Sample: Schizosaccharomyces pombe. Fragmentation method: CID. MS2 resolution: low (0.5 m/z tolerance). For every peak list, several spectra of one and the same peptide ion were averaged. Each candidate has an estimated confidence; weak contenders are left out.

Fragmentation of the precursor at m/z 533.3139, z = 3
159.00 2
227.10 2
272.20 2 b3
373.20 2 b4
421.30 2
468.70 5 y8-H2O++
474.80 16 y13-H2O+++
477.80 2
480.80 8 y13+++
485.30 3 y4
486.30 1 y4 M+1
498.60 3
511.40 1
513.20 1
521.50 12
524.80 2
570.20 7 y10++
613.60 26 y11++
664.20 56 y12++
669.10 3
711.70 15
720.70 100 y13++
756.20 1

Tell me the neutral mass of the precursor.
Applying (m/z − 1.00728) × 3 yields 1596.920 Da.

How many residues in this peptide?
Residue count: 15.

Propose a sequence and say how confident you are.
1. SALTSAILVEKPNVR 99%

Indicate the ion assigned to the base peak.
The ion y13++ gives the peak at m/z 720.70; it corresponds to the last 13 residues (LTSAILVEKPNVR), charge 2+.

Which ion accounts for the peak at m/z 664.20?
It is y12++ at m/z 664.20: the last 12 residues (TSAILVEKPNVR), charge 2+.